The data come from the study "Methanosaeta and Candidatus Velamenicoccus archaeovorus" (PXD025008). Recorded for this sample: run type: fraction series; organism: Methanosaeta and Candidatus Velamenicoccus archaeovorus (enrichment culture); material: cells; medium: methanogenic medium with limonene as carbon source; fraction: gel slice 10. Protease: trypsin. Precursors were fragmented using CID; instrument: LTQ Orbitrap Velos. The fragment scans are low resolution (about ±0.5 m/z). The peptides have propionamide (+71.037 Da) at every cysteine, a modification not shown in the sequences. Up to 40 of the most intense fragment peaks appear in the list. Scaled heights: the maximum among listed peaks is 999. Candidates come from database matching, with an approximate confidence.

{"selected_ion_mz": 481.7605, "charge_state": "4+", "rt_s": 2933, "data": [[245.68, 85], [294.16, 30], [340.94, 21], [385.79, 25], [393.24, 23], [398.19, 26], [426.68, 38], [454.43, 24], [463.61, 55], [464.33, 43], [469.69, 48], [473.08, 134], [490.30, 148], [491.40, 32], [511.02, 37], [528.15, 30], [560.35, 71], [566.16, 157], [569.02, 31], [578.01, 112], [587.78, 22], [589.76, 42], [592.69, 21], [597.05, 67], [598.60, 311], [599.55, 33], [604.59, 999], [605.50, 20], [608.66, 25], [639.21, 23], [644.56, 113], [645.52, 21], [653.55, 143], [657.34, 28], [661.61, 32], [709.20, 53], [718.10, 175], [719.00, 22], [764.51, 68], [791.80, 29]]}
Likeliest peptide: IDNPSKDLHATLEPVFK
Confidence: confident
Chemical formula: C87H138N22O27; Theoretical neutral mass: 1923.0102 Da; Intensity explained: 74%; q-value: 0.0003; Neutral mass: 1923.013 Da; Order not fixed by the main ion series: N3-D7, L8-T11, F16-K17
Marked peaks: y4++ at 245.68, y2 at 294.16, y3 at 393.24, b13-H2O+++ or y4-NH3 at 473.08, y4 at 490.30, y4 iso1 at 491.40, y15+++ at 566.16, y10++ at 578.01, b11++ at 597.05, y16-H2O+++ at 598.60, y16+++ at 604.59, b12-H2O++ at 644.56, b12++ at 653.55, b13++ at 718.10